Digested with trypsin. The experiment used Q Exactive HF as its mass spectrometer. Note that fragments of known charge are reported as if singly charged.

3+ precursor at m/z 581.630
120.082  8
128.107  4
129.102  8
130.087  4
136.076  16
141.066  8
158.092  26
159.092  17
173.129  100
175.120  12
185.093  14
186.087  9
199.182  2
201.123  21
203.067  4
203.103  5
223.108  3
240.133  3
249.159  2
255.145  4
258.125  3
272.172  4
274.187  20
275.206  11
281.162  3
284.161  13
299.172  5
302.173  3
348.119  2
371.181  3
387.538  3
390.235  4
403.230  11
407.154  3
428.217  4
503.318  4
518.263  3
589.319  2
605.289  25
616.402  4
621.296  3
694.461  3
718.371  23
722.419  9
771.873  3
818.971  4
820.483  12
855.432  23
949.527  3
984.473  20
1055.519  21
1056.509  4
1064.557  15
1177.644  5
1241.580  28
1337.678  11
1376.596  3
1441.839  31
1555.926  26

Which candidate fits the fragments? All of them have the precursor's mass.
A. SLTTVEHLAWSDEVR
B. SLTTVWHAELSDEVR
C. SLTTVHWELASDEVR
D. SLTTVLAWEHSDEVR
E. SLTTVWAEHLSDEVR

The answer is SLTTVWAEHLSDEVR, option E.

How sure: 0.99
Labelled peaks: 158.09 is y1-17 | 159.09 is imm. W | 173.13 is a2 | 175.12 is y1 | 185.09 is internal-TT-18 | 201.12 is b2 | 203.07 is internal-SD | 203.10 is internal-TT | 258.13 is internal-WA | 274.19 is y2 | 284.16 is b3-18 | 302.17 is b3 | 403.23 is y3 | 428.22 is y7^2+ | 518.26 is y4 | 605.29 is y5 | 621.30 is y10^2+ | 718.37 is y6 | 771.87 is y13^2+ | 855.43 is y7 | 984.47 is y8 | 1055.52 is y9 | 1241.58 is y10